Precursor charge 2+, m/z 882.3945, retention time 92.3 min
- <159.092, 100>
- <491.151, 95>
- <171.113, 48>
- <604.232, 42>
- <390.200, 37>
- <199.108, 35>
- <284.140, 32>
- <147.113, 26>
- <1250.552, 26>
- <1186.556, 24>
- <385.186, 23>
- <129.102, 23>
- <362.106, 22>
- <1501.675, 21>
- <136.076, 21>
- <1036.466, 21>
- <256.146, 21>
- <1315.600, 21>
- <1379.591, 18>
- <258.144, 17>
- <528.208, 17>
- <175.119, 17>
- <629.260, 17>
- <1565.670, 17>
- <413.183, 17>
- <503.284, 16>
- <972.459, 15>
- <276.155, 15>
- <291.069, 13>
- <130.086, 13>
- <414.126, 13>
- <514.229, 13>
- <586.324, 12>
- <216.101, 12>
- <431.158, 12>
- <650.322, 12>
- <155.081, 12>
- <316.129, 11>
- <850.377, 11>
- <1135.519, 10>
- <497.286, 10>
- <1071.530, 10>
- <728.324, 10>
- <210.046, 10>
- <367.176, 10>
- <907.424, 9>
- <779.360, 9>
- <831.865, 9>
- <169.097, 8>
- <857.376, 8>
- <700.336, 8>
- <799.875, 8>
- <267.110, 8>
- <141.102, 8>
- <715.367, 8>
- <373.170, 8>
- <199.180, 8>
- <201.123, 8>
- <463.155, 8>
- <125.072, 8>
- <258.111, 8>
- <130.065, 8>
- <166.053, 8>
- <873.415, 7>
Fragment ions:
- y1, 147.113
- y2, 276.155
- y3, 390.200
- y4, 503.284
- y5, 650.322
- y6, 779.360
- y7, 907.424
- y8, 1036.466
- y9, 1135.519
- y10, 1250.552
- y11, 1379.591
- y12, 1565.670
- y13^2, 831.865
- b2, 199.108
- b3, 385.186
- b4, 514.229
- b5, 629.260
- b6, 728.324
- b7, 857.376
- y1-H2O, 129.102
- y1-NH3, 130.086
- y2-H2O, 258.144
- y3-NH3, 373.170
- y5-CH4SO, 586.324
- y6-CH4SO, 715.367
- y8-CH4SO, 972.459
- y9-CH4SO, 1071.530
- y10-CH4SO, 1186.556
- y11-CH4SO, 1315.600
- y12-CH4SO, 1501.675
- y13-CH4SO^2, 799.875
- b3-H2O, 367.176
- a2, 171.113
- int. PW-CO, 256.146
- int. EQ, 258.111
- int. PW, 284.140
- int. WE, 316.129
- int. PWE, 413.183
- int. WED, 431.158
- int. PWED, 528.208
- imm. W, 159.092
Leading candidate: TPWEDVEQEM[+15.9949]INEK
ID confidence: 99%
PTMs: oxidation on M10
Formula: C75H114N18O29S
Matched intensity: 68%
Cleavages seen: 13 of 13
Taxon: Caenorhabditis elegans
Stretches of unproven order: none

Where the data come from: The study's record names Caenorhabditis elegans and Homo sapiens. The protease used was trypsin. Instrument used: Q Exactive HF. Fragmentation used: HCD.